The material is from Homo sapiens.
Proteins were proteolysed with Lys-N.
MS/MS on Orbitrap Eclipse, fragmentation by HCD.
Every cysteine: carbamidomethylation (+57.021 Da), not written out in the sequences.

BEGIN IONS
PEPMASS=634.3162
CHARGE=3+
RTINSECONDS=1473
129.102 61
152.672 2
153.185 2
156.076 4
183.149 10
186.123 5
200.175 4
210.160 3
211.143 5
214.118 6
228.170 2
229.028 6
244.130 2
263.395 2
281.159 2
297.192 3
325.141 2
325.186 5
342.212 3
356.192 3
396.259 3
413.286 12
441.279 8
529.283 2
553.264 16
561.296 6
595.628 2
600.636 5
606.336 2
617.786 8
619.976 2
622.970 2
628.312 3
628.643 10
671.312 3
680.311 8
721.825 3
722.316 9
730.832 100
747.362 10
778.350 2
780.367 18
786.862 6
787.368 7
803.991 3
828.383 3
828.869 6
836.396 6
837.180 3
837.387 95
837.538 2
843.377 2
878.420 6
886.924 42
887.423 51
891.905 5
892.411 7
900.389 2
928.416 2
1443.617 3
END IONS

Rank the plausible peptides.
KVNVPEESRN[+0.9840]GETSPRT
P(correct): 0.98

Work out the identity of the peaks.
{"186.123": "int(VN-CO)", "200.175": "a(2)", "210.160": "b(2)-H2O", "211.143": "b(2)-NH3", "214.118": "int(VN)", "228.170": "b(2)", "325.186": "b(3)-NH3", "342.212": "b(3)", "356.192": "y(3)-NH3", "413.286": "a(4)", "441.279": "b(4)", "553.264": "y(10)²⁺", "561.296": "y(5)", "617.786": "y(11)²⁺", "628.312": "precursor-H2O³⁺", "628.643": "precursor-NH3³⁺", "721.825": "y(13)-H2O²⁺", "722.316": "y(13)-NH3²⁺", "730.832": "y(13)²⁺", "747.362": "y(7)", "780.367": "y(14)²⁺", "828.383": "y(15)-H2O²⁺", "828.869": "y(15)-NH3²⁺", "837.387": "y(15)²⁺", "886.924": "y(16)²⁺", "887.423": "y(16)²⁺ 13C"}